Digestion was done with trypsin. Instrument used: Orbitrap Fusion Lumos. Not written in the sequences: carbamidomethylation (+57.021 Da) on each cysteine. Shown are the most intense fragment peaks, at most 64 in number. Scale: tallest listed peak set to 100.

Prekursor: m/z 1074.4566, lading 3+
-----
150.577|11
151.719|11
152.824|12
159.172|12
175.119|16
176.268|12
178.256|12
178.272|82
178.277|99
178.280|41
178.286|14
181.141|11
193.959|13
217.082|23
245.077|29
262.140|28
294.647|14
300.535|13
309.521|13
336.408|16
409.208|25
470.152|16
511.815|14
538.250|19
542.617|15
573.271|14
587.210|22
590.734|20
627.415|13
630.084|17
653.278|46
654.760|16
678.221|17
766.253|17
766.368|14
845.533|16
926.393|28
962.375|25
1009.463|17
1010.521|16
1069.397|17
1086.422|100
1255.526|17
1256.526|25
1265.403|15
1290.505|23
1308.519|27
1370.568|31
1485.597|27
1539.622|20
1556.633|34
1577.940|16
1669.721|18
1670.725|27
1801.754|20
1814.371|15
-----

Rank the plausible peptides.
DEEGGDYTIEAGALMLADNGICCIDEFDK
Posterior probability: 99%
Runners-up: none

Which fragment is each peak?
- a(2), 217.08
- b(2), 245.08
- y(2), 262.14
- y(3), 409.21
- b(5)-H2O, 470.15
- y(4), 538.25
- y(5), 653.28
- b(7), 766.25
- y(6), 766.37
- y(7), 926.39
- b(9)-H2O, 962.38
- y(8)-NH3, 1069.40
- y(8), 1086.42
- y(10), 1256.53
- b(13)-H2O, 1290.51
- b(13), 1308.52
- y(11), 1370.57
- y(12), 1485.60
- y(13)-NH3, 1539.62
- y(13), 1556.63
- y(14), 1669.72
- y(14) 13C, 1670.73